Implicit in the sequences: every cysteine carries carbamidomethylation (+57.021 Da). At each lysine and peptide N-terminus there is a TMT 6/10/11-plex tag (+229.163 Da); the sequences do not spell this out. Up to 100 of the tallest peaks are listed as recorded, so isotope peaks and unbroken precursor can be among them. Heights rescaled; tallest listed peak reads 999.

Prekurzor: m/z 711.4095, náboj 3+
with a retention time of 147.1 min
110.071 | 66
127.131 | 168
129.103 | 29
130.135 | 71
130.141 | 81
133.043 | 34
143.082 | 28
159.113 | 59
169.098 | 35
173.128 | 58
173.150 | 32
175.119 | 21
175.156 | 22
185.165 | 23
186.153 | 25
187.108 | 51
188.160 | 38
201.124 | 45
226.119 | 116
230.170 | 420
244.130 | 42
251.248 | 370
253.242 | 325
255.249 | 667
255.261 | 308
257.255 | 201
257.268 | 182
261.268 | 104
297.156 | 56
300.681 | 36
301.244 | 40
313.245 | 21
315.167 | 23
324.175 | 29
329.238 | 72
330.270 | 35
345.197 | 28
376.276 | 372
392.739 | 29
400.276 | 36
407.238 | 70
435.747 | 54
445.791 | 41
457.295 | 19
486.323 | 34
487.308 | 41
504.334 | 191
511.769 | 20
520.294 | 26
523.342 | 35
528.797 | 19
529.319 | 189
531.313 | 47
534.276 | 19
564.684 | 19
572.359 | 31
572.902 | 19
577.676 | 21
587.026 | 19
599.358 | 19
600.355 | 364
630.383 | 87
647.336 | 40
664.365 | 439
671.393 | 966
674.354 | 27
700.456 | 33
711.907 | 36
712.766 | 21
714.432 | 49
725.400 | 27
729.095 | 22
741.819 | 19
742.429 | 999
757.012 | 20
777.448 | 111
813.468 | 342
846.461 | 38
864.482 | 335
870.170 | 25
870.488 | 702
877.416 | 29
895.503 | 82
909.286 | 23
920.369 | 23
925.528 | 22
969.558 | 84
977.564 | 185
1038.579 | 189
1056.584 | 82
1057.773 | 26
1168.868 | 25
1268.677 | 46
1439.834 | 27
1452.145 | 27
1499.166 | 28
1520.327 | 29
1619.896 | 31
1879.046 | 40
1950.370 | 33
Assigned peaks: 742.429 is b6 | 671.393 is b5 | 870.488 is b8 | 664.365 is y3 | 230.170 is intact tag | 376.276 is y1 | 600.355 is b4 | 813.468 is b7 | 864.482 is y5 | 504.334 is y2 | 529.319 is b3 | 1038.579 is b10-H2O | 977.564 is y6 | 127.131 is reporter ion | 226.119 is internal GVS-H2O | 777.448 is y4 | 969.558 is b9 | 1056.584 is b10 | 130.141 is reporter ion | 329.238 is b1 | 130.135 is reporter ion | 159.113 is internal VS-CO | 173.128 is internal LS-CO | 187.108 is internal VS | 714.432 is a6 | 201.124 is internal LS | 244.130 is internal GVS | 487.308 is y2-NH3 | 647.336 is y3-NH3 | 301.244 is a1 | 400.276 is b2 | 169.098 is internal VS-H2O | 133.043 is C(cam) immonium | 486.323 is y2-H2O | 572.359 is a4 | 324.175 is y3-NH3^2 | 143.082 is internal AA | 315.167 is internal AGVS
Candidates, best first:
#1 VAEAAAAGVSVLSLCQK (high)
Chemical formula: C87[13C]8H164N22[15N]2O28S; Calculated mass: 2131.2077 Da; Matched intensity: 65%; Bond coverage: 16 of 16; Organism: Cyprinodon variegatus; Neutral mass: 2131.207 Da; Residues whose order the peaks leave open: none

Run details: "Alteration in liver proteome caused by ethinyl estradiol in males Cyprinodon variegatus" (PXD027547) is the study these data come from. Species: Cyprinodon variegatus. Recorded for this sample: run type: fraction series; material: liver; sex: male; TMT mix: 5 ethinyl estradiol 100 ng/L pools and 5 solvent control (DMSO) pools; time: 7 days exposure. The proteins had been digested by trypsin. MS used: LTQ Orbitrap Elite.